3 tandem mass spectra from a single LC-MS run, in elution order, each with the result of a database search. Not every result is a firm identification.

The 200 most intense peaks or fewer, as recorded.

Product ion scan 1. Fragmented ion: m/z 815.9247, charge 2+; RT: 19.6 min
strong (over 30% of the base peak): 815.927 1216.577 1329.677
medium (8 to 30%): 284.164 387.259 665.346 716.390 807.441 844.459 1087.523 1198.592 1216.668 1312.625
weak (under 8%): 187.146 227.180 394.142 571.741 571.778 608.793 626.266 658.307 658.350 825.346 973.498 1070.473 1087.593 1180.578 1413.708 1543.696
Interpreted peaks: 716.390 y6, 844.459 y7, 973.498 y8, 1216.577 y10, 608.793 y10^2, 1329.677 y11, 665.346 y11^2, 658.350 b6, 1413.708 b12, 1198.592 y10-18, 1312.625 y11-17, 284.164 b3-18, 815.927 prec^2
Candidates, best first:
1) STIIENEQNLRDAK [90%]

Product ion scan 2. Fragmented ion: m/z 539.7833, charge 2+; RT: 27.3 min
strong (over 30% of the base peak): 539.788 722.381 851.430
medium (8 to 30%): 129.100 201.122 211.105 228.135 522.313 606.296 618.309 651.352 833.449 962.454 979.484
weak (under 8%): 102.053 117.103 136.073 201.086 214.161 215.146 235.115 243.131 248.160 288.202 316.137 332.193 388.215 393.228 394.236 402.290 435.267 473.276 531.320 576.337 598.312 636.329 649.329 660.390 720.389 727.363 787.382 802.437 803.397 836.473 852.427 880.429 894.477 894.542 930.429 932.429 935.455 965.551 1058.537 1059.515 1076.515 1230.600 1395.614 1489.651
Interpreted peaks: 288.202 y2, 435.267 y3, 522.313 y4, 651.352 y5, 722.381 y6, 851.430 y7, 979.484 y8, 228.135 b2, 962.454 y8-17, 211.105 b2-17, 201.086 internal-EA, 852.427 y7 isotope
Candidates, best first:
1) VQEAESFLR [99%]

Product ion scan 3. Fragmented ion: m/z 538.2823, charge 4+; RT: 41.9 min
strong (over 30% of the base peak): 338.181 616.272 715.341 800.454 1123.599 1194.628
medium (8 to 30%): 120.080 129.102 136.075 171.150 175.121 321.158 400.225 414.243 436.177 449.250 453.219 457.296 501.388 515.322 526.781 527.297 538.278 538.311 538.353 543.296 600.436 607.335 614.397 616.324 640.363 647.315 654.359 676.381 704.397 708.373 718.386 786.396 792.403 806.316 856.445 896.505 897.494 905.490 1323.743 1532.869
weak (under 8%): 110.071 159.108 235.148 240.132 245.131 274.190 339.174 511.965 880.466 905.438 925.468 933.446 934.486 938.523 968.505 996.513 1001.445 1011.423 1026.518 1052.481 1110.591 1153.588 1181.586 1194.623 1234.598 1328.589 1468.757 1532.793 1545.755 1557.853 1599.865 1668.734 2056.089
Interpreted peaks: 175.121 y1, 338.181 y2, 616.272 y4, 715.341 y5, 1545.755 y13, 704.397 b6, 938.523 b8, 526.781 b9^2, 1123.599 b10, 1194.628 b11, 654.359 b12^2, 718.386 b13^2, 321.158 y2-17, 436.177 y3-17, 171.150 a2, 538.278 prec^4, 110.071 imm H, 136.075 imm Y
Candidates, best first:
1) VVSYRVPHNAAIQVYDYR [50%]
2) VVSYRVPHNAALQVYDYR [50%]

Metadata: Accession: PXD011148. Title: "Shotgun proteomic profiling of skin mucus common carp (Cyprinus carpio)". The biological source of the sample is Cyprinus carpio. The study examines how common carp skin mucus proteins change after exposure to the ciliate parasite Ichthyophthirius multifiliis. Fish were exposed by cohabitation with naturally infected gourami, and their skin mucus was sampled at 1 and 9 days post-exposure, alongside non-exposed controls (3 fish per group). Recorded for this sample: material: skin mucus; treatment: Ichthyophthirius multifiliis exposure by cohabitation; time: 1 day post-exposure; group: exposed 1 day. The digesting enzyme was trypsin. Source instrument: TripleTOF 5600.